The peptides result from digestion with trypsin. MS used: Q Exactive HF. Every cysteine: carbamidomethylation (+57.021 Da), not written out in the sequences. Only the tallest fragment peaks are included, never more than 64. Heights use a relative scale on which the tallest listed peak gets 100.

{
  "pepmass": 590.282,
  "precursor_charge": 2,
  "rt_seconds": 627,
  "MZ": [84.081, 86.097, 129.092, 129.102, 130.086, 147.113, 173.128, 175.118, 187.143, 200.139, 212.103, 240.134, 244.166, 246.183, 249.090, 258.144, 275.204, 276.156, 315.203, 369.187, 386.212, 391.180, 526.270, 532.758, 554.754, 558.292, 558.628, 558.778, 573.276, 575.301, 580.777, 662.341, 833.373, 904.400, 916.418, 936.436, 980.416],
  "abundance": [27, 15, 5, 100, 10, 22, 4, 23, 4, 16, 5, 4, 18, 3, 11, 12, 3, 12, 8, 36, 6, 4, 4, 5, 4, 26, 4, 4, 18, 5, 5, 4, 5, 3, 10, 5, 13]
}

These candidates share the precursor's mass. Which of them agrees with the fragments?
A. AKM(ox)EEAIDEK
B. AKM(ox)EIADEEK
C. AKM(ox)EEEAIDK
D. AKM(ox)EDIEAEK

Answer: A

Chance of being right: 99%
Marked peaks: 129.102 = y1-H2O, 84.081 = immonium K-NH3, 147.113 = y1, 200.139 = b2, 86.097 = immonium L/I, 980.416 = y8, 276.156 = y2, 258.144 = y2-H2O, 916.418 = y8-CH4SO, 130.086 = y1-NH3, 833.373 = y7, 575.301 = y5, 554.754 = y9^2+, 391.180 = y3, 904.400 = b8